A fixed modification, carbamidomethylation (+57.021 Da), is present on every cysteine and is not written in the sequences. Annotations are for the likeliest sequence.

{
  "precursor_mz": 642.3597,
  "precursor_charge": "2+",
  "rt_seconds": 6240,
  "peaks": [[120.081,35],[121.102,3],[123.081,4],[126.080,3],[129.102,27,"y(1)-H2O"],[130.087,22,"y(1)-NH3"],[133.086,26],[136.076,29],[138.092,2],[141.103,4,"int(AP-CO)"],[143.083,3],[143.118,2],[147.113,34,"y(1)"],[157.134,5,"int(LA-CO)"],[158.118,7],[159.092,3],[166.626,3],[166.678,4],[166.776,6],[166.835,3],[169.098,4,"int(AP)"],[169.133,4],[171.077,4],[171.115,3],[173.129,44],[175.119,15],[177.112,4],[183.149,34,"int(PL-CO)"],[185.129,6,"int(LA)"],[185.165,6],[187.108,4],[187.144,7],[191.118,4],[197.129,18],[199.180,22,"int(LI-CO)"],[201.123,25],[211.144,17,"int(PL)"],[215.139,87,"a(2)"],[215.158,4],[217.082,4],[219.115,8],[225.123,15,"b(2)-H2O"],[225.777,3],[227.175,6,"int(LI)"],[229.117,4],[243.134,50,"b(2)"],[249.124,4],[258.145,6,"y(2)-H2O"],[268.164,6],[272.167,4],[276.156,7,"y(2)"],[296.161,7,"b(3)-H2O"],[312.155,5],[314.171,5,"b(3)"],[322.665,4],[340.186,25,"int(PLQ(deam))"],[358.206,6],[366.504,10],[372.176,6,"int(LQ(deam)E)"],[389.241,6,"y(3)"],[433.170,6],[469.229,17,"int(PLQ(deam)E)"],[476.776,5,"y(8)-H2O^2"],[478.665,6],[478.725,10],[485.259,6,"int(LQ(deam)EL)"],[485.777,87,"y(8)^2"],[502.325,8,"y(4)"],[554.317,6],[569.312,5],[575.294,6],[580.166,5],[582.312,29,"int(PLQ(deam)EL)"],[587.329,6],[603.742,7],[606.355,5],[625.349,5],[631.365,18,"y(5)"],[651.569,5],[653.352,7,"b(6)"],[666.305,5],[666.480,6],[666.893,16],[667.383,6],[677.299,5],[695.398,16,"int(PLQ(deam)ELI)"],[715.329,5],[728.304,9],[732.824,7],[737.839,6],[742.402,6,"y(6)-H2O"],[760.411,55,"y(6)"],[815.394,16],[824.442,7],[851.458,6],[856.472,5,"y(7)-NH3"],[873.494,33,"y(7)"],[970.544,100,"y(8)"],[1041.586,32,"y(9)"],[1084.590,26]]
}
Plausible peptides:
#1 ELAPLQ(deam)ELIEK | confident
Monoisotopic mass: 1282.7020 Da
Precursor mass error: +2.2 ppm
Explained intensity: 61%
Cleavages seen: 9 of 10

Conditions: In terms of species, the sample is from Homo sapiens. The sample: run type: fraction series; strain: HEK293; material: cells; dose: 25 µg peptide; fraction: 02. Digestion protease: trypsin. The fragmentation method was HCD.